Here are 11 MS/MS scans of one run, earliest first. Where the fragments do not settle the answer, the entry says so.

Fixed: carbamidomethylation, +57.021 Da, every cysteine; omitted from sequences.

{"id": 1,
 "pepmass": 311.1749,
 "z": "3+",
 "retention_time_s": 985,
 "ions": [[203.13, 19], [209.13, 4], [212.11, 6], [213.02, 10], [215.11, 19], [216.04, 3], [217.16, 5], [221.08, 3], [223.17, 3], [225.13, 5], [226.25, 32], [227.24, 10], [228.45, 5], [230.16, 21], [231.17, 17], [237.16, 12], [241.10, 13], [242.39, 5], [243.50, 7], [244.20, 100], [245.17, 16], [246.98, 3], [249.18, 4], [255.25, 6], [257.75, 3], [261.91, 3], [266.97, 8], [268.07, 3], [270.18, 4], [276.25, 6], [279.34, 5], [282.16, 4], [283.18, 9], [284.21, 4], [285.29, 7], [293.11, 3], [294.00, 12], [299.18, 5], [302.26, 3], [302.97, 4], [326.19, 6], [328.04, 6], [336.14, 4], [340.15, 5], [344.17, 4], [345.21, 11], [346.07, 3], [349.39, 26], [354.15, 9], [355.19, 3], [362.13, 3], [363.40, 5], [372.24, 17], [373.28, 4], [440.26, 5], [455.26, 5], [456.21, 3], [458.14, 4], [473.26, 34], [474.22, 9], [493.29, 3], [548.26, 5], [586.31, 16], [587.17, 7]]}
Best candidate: DTEITKPK
Probability correct: 0.99
Could also be: -
Mods: none | Calculated monoisotopic mass: 930.5022 Da | Error: +0.7 ppm | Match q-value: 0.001 | From protein: Arginine transport ATP-binding protein ArtM (artM, P54537) | Species: Bacillus subtilis
Peaks accounted for: 244.20 is y2, 372.24 is y3, 473.26 is y4, 237.16 is y4++, 586.31 is y5, 294.00 is y5++, 230.16 is b4++, 226.25 is y2-H2O, 354.15 is y3-H2O, 373.28 is y3 isotope, 474.22 is y4 isotope, 587.17 is y5 isotope

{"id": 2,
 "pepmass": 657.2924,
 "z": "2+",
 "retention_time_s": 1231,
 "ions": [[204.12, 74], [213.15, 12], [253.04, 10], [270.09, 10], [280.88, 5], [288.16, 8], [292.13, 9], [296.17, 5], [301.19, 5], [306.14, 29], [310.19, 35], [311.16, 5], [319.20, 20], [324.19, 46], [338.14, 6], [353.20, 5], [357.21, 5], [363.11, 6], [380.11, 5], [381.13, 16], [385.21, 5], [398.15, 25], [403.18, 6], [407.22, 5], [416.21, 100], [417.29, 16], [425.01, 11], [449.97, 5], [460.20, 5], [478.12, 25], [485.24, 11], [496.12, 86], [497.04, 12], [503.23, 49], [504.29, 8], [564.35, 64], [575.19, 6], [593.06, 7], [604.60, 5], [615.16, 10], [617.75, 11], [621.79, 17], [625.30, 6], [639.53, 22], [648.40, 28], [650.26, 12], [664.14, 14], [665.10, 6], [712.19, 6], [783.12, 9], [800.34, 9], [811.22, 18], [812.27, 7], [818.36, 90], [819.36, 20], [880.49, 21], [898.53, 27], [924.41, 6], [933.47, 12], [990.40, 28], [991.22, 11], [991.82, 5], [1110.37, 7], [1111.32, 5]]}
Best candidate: ADHGDPAFSPDGK
Probability correct: 0.99
Could also be: -
Mods: none | Calculated monoisotopic mass: 1312.5684 Da | Error: +1.4 ppm | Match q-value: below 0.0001 | From protein: Uncharacterized peptidase YuxL (yuxL, P39839) | Species: Bacillus subtilis
Peaks accounted for: 204.12 is y2, 319.20 is y3, 416.21 is y4, 503.23 is y5, 650.26 is y6, 818.36 is y8, 933.47 is y9, 990.40 is y10, 564.35 is y11++, 621.79 is y12++, 324.19 is b3, 381.13 is b4, 496.12 is b5, 664.14 is b7, 811.22 is b8, 301.19 is y3-H2O, 398.15 is y4-H2O, 485.24 is y5-H2O, 800.34 is y8-H2O, 306.14 is b3-H2O, 363.11 is b4-H2O, 478.12 is b5-H2O, 575.19 is b6-H2O, 296.17 is a3, 353.20 is a4, 648.40 is precursor-H2O++, 417.29 is y4 isotope, 497.04 is b5 isotope, 504.29 is y5 isotope, 665.10 is b7 isotope, 812.27 is b8 isotope, 819.36 is y8 isotope, 991.22 is y10 isotope

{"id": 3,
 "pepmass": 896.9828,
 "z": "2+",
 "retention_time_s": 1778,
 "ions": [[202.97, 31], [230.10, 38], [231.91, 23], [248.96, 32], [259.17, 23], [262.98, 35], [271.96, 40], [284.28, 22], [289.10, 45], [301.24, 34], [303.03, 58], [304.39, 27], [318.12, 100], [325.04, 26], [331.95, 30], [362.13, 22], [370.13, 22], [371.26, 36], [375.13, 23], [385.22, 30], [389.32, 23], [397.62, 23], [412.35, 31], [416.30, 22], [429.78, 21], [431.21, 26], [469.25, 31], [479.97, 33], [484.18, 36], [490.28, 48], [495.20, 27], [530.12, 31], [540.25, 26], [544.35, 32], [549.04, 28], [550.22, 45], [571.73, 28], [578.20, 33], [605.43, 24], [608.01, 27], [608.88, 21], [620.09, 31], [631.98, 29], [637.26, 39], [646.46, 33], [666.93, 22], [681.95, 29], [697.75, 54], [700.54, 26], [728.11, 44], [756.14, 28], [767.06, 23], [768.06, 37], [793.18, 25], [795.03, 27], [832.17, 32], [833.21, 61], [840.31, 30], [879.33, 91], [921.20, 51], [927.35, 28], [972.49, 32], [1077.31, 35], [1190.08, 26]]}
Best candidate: ITGETPGHQVATAVINGK
Probability correct: 0.99
Could also be: -
Mods: none | Calculated monoisotopic mass: 1791.9479 Da | Error: +1.7 ppm | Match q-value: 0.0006 | From protein: Stage II sporulation protein D (spoIID, P07372) | Species: Bacillus subtilis
Peaks accounted for: 318.12 is y3, 431.21 is y4, 530.12 is y5, 646.46 is y13++, 840.31 is y17++, 271.96 is b3, 793.18 is b8, 921.20 is b9, 681.95 is b14++, 484.18 is b5-H2O

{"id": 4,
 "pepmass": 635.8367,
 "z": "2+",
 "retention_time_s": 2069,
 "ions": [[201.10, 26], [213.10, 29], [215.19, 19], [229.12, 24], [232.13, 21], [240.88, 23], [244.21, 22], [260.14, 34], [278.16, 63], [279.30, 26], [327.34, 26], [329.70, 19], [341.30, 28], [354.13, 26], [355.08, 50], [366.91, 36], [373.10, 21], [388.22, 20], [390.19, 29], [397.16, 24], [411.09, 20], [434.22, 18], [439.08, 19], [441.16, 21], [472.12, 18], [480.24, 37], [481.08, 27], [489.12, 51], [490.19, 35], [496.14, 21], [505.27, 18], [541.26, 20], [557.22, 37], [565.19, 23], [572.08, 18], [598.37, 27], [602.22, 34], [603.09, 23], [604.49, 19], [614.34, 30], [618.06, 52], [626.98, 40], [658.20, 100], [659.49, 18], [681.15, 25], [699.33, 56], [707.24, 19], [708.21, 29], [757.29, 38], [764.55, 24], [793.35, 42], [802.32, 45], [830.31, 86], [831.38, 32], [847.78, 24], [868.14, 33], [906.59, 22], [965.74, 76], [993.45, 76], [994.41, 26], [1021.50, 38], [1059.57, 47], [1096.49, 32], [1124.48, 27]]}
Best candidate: RTGLIGTMYMK
Probability correct: 0.99
Could also be: -
Mods: none | Calculated monoisotopic mass: 1269.6573 Da | Error: +1.2 ppm | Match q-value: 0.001 | From protein: UDP-N-acetylmuramoyl-L-alanyl-D-glutamate--2,6-diaminopimelate ligase (murE, Q03523) | Species: Bacillus subtilis
Peaks accounted for: 278.16 is y2, 441.16 is y3, 572.08 is y4, 541.26 is b5, 598.37 is b6, 699.33 is b7, 830.31 is b8, 993.45 is b9, 1124.48 is b10, 260.14 is y2-H2O, 411.09 is b4-NH3, 626.98 is precursor-H2O++, 831.38 is b8 isotope, 994.41 is b9 isotope

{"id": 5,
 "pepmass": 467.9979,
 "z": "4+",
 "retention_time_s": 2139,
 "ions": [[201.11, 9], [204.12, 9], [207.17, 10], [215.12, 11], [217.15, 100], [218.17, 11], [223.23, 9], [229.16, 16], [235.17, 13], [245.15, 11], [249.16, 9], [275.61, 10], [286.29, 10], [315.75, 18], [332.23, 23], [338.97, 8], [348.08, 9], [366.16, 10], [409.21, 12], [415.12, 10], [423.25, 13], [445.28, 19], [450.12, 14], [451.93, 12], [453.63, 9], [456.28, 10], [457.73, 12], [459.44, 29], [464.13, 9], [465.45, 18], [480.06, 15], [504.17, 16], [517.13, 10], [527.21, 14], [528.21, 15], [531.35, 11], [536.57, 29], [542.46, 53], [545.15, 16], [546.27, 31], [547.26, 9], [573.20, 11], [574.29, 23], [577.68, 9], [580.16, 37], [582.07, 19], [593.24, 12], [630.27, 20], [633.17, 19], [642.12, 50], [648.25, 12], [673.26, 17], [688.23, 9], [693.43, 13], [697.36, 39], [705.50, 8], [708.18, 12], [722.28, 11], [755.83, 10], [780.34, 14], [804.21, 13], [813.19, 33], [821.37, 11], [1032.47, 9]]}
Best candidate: MIDVQHIDHSFTIGKK
Probability correct: 0.99
Could also be: -
Mods: none | Calculated monoisotopic mass: 1867.9615 Da | Error: +0.6 ppm | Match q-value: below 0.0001 | From protein: ABC transporter ATP-binding protein YtrE (ytrE, O34392) | Species: Bacillus subtilis
Peaks accounted for: 332.23 is y3, 445.28 is y4, 546.27 is y5, 693.43 is y6, 780.34 is y7, 1032.47 is y9, 517.13 is y9++, 573.20 is y10++, 642.12 is y11++, 813.19 is y14++, 542.46 is y14+++, 580.16 is y15+++, 245.15 is b2, 545.15 is b9++, 217.15 is a2, 547.26 is y5 isotope

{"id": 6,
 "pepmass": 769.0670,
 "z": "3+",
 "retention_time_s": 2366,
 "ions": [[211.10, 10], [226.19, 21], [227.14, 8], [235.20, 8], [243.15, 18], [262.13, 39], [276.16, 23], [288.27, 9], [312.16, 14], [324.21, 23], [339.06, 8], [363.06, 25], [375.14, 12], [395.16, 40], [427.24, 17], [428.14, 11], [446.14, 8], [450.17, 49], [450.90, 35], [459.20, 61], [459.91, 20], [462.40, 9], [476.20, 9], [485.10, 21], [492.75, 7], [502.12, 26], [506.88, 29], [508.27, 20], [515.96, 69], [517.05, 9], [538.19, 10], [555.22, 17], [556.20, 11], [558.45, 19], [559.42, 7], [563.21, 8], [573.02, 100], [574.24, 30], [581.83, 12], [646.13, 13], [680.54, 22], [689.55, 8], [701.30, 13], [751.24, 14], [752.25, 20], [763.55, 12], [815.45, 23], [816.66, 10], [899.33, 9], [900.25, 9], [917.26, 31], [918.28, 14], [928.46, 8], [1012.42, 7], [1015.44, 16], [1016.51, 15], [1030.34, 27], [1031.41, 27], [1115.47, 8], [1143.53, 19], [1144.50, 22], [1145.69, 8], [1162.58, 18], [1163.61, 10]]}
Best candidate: ESYHREDLIFSLNKPLTDK
Probability correct: 0.99
Could also be: -
Mods: none | Calculated monoisotopic mass: 2304.1750 Da | Error: +1.8 ppm | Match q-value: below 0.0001 | From protein: Plipastatin synthase subunit E (ppsE, O31827) | Species: Bacillus subtilis
Peaks accounted for: 262.13 is y2, 363.06 is y3, 476.20 is y4, 573.02 is y5, 701.30 is y6, 815.45 is y7, 928.46 is y8, 1015.44 is y9, 508.27 is y9++, 1162.58 is y10, 581.83 is y10++, 752.25 is y13++, 502.12 is y13+++, 917.26 is b7, 459.20 is b7++, 1030.34 is b8, 515.96 is b8++, 1143.53 is b9, 646.13 is b10++, 689.55 is b11++, 555.22 is y5-H2O, 899.33 is b7-H2O, 1012.42 is b8-H2O, 563.21 is b9-H2O++, 918.28 is b7 isotope, 1163.61 is y10 isotope

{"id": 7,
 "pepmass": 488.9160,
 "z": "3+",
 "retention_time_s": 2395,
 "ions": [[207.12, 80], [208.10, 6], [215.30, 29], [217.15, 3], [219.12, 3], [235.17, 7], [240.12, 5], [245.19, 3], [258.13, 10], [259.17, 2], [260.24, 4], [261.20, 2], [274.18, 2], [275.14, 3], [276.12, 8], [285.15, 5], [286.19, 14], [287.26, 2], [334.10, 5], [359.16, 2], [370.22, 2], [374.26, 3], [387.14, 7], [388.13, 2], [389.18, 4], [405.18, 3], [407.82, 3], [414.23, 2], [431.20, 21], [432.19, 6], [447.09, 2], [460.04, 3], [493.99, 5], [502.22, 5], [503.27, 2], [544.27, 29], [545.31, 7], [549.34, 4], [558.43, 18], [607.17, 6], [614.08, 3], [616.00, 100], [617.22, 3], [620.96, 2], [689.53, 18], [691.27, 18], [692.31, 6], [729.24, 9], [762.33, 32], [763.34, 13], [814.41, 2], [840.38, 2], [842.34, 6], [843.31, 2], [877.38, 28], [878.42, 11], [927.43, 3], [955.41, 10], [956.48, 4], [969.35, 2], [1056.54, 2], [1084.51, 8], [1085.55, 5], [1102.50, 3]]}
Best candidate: SFDENVRDILEK
Probability correct: 0.99
Could also be: -
Mods: none | Calculated monoisotopic mass: 1463.7256 Da | Error: +0.4 ppm | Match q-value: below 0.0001 | From protein: Putative amidohydrolase YhaA (yhaA, O07598) | Species: Bacillus subtilis
Peaks accounted for: 276.12 is y2, 389.18 is y3, 502.22 is y4, 387.14 is y6++, 493.99 is y8++, 558.43 is y9++, 616.00 is y10++, 689.53 is y11++, 235.17 is b2, 258.13 is y2-H2O, 217.15 is b2-H2O, 207.12 is a2

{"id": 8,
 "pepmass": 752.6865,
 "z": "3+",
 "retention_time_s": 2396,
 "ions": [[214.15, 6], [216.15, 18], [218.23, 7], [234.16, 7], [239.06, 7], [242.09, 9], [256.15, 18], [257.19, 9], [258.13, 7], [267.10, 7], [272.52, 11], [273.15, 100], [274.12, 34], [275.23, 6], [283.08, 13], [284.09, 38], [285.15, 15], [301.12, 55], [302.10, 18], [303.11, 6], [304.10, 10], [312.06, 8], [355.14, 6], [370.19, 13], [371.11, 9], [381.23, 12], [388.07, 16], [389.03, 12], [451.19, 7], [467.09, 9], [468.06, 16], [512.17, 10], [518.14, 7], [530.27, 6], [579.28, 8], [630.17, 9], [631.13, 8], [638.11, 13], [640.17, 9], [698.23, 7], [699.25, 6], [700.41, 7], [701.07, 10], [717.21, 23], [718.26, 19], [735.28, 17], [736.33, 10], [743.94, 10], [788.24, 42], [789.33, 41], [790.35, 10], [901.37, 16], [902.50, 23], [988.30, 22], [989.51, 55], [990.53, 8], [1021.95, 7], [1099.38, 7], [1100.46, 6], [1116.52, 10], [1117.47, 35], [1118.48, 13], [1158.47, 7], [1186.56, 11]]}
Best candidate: SQNDSGHFLISEENWSLHR
Probability correct: 0.90
Could also be: -
Mods: none | Calculated monoisotopic mass: 2255.0356 Da | Error: +0.9 ppm | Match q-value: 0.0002 | From protein: Stress response UPF0229 protein YhbH (yhbH, P45742) | Species: Bacillus subtilis
Peaks accounted for: 512.17 is y4, 579.28 is y9++, 216.15 is b2, 1099.38 is b10, 1186.56 is b11

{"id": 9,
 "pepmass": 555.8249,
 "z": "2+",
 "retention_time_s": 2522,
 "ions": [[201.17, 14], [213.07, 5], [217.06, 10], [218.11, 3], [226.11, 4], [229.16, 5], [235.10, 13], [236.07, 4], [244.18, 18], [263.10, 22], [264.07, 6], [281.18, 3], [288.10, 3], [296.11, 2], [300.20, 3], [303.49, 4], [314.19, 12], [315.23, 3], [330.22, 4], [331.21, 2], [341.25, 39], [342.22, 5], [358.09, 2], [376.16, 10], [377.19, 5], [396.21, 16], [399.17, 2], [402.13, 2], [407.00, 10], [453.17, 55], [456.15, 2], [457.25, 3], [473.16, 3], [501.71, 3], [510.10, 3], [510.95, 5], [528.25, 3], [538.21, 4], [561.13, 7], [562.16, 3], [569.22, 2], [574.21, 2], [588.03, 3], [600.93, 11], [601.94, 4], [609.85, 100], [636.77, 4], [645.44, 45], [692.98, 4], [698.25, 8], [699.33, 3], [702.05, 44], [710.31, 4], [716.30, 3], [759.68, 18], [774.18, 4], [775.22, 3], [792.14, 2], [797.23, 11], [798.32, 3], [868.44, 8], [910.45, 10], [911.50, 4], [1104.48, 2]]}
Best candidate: SIIVELDPPK
Probability correct: 0.90
Could also be: -
Mods: none | Calculated monoisotopic mass: 1109.6332 Da | Error: +1.8 ppm | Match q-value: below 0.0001 | From protein: Bifunctional homocysteine S-methyltransferase/5,10-methylenetetrahydrofolate reductase (yitJ, O06745) | Species: Bacillus subtilis
Peaks accounted for: 244.18 is y2, 341.25 is y3, 456.15 is y4, 569.22 is y5, 698.25 is y6, 797.23 is y7, 910.45 is y8, 201.17 is b2, 314.19 is b3, 226.11 is y2-H2O, 296.11 is b3-H2O, 396.21 is b4-NH3, 699.33 is y6 isotope, 798.32 is y7 isotope, 911.50 is y8 isotope

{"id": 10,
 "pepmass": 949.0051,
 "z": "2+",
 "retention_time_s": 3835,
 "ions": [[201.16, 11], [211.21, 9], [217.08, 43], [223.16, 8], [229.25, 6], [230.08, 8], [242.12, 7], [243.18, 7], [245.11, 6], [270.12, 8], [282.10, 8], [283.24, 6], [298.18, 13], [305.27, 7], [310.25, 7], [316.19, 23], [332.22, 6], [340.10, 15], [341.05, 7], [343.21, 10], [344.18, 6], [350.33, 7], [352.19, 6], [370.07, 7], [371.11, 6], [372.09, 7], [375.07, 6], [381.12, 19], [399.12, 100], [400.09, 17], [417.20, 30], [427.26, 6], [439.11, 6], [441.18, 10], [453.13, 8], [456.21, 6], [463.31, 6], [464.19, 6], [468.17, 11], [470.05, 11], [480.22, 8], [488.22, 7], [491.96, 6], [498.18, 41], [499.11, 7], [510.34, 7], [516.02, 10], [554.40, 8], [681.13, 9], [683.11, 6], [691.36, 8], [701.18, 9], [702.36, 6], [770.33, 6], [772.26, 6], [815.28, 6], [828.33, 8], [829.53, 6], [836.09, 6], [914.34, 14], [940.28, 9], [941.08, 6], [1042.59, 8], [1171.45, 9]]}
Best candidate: SEVTVPLETLFNVYTGK
Probability correct: 0.99
Could also be: -
Mods: none | Calculated monoisotopic mass: 1895.9880 Da | Error: +4.0 ppm | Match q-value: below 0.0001 | From protein: Uncharacterized protein YqfD (yqfD, P54469) | Species: Bacillus subtilis
Peaks accounted for: 305.27 is y3, 468.17 is y4, 681.13 is y6, 828.33 is y7, 1042.59 is y9, 1171.45 is y10, 691.36 is y12++, 217.08 is b2, 316.19 is b3, 417.20 is b4, 516.02 is b5, 298.18 is b3-H2O, 399.12 is b4-H2O, 498.18 is b5-H2O, 488.22 is a5, 400.09 is b4-H2O isotope, 499.11 is b5-H2O isotope, 829.53 is y7 isotope

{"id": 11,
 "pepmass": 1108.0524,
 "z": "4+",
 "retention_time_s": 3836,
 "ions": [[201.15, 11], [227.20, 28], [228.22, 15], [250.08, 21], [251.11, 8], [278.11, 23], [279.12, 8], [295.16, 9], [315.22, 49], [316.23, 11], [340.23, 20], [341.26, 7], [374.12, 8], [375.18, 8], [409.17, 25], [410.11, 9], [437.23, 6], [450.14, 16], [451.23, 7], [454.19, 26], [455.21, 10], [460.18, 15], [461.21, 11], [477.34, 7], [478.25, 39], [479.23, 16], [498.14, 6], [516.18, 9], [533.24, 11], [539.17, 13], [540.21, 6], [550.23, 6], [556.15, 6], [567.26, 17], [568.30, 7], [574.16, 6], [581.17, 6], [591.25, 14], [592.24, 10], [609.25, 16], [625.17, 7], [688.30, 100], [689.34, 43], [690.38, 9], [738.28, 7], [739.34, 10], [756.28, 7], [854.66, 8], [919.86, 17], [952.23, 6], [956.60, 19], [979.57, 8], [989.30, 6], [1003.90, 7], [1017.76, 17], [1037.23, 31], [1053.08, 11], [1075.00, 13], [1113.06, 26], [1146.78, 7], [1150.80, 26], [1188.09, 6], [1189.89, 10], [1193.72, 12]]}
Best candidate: SINYMFPELNITANDIESSWAGLRPLIHEEGKDPSEISR
Probability correct: 0.60
Could also be: something unlisted 0.40
Peaks accounted for: 375.18 is y3, 591.25 is y5, 688.30 is y6, 201.15 is b2, 315.22 is b3, 478.25 is b4, 609.25 is b5, 756.28 is b6, 460.18 is b4-H2O, 738.28 is b6-H2O, 739.34 is b6-NH3, 479.23 is b4 isotope, 689.34 is y6 isotope

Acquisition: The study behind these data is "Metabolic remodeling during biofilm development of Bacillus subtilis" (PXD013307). Taxon: Bacillus subtilis subsp. subtilis NCIB 3610 = ATCC 6051 = DSM 10. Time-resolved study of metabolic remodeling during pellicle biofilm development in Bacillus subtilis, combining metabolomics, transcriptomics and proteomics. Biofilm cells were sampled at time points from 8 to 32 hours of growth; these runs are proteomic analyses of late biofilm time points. Sample details: strain: NCIB 3610; material: pellicle biofilm cells; time: 32 h. The peptides come from proteins digested with trypsin. Fragmentation used: HCD. Fragment masses are of low resolution, good to about 0.5 m/z.